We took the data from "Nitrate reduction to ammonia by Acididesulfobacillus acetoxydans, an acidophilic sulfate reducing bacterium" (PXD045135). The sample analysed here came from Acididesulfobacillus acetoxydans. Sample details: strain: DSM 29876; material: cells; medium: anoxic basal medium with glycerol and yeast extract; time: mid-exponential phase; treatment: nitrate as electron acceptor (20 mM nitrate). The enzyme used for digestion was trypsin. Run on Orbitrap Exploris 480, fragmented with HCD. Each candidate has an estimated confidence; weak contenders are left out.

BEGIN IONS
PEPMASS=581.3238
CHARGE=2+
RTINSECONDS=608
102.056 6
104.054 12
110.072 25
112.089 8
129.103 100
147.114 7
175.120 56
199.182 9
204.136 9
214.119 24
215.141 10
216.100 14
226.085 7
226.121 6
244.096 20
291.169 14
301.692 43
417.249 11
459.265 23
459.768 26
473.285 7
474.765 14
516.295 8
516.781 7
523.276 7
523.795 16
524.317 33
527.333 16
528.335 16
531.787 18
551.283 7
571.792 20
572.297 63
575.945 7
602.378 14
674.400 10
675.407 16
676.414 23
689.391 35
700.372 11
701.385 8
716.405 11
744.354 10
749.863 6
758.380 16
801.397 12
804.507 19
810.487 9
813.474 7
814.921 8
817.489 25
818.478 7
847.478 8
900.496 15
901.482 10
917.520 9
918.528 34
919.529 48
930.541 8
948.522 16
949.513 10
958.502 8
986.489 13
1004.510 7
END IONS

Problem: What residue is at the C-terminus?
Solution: Residue: lysine (K).

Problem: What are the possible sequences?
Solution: VNMKGEVLSGK
P(correct): 99%
Also possible: -

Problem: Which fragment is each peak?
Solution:
| m/z | ion |
|---|---|
| 102.056 | imm E |
| 104.054 | imm M |
| 129.103 | y_1-H2O |
| 147.114 | y_1 |
| 204.136 | y_2 |
| 214.119 | b_2 |
| 291.169 | y_3 |
| 474.765 | y_9++ |
| 523.276 | y_10-NH3++ |
| 531.787 | y_10++ |
| 689.391 | y_7 |
| 758.380 | b_7 |
| 817.489 | y_8 |
| 948.522 | y_9 |
| 958.502 | b_9 |

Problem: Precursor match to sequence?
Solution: The calculated m/z comes out at 581.3184, for an error of +9.2 ppm.

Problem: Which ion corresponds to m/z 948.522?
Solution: m/z 948.522 is due to y_9, that is, the last 9 residues (MKGEVLSGK), charge 1+.